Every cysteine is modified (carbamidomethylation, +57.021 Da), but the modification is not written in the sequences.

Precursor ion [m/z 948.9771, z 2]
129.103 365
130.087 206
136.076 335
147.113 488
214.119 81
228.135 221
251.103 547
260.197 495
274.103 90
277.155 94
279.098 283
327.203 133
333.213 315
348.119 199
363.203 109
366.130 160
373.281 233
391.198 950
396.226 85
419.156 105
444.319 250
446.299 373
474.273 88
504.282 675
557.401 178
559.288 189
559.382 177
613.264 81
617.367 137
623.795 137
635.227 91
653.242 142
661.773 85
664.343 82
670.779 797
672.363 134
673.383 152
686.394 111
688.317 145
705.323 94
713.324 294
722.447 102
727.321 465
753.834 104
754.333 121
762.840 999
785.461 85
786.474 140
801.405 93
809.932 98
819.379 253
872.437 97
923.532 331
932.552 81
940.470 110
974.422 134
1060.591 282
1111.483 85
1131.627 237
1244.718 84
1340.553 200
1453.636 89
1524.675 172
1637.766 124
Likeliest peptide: DYSADTLAHHNDIALLK
Conf.: very strong
Other possibilities: -
Modifications: none
Molecular formula: C83H129N23O28
Theoretical neutral mass: 1895.9377 Da
Mass error: +1.0 ppm
Cleavages seen: 14 of 16
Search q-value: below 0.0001
Source protein: Urokinase-type plasminogen activator (PLAU, P00749)
Neutral mass: 1895.940 Da
Stretches of unproven order: D1-Y2, A4-D5
Annotation: 129.103 [y1-H2O]; 130.087 [y1-NH3]; 136.076 [imm. Y]; 147.113 [y1]; 251.103 [a2]; 260.197 [y2]; 274.103 [internal SAD]; 279.098 [b2]; 348.119 [b3-H2O]; 366.130 [b3]; 373.281 [y3]; 419.156 [b4-H2O]; 444.319 [y4]; 557.401 [y5]; 613.264 [b11++]; 635.227 [b6-H2O]; 653.242 [b6]; 661.773 [b12-H2O++]; 670.779 [b12++]; 673.383 [y12++]; 727.321 [b13++]; 753.834 [b14-H2O++]; 754.333 [b14-NH3++]; 762.840 [b14++]; 786.474 [y7]; 809.932 [y15++]; 819.379 [b15++]; 923.532 [y8]; 940.470 [precursor-NH3++]; 974.422 [b9]; 1060.591 [y9]; 1111.483 [b10]; 1131.627 [y10]; 1244.718 [y11]; 1340.553 [b12]; 1453.636 [b13]; 1524.675 [b14]; 1637.766 [b15]

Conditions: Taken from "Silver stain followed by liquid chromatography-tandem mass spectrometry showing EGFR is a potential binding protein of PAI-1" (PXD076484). Source organism: Homo sapiens. Experimental condition: strain: Panc-1; material: pancreatic ductal adenocarcinoma cells; treatment: pull-down with bait Flag-PAI-1; extract: anti-Flag immunoprecipitate. Proteolytic enzyme: trypsin. Instrument used: Q Exactive Plus. Fragmentation used: HCD.